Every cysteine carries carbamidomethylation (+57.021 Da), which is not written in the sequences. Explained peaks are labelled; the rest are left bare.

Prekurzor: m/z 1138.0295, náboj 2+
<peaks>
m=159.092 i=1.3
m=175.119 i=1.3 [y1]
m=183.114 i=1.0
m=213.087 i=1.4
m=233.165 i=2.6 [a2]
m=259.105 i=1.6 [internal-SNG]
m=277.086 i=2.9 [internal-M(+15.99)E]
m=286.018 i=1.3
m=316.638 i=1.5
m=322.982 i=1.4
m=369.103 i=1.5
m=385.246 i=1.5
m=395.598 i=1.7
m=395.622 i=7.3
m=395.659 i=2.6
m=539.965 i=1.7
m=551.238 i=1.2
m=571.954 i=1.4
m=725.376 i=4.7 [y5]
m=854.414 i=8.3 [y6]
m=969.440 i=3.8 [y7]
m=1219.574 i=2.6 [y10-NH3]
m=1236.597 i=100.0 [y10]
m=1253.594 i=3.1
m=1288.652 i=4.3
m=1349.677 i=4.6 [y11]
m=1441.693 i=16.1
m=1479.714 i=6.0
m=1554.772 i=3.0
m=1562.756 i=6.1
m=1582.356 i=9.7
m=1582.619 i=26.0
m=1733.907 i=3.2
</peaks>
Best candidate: FLSNGMM(+15.99)ELPGIDEQQFFR
Probability: 50%
Alternatives: FLSNGM(+15.99)MELPGIDEQQFFR, probability 40%

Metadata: The biological source of the sample is Schistosoma mansoni. Sample conditions: material: esophageal fragment; time: adult, 45 days after mouse infection. The proteins underwent trypsin digestion.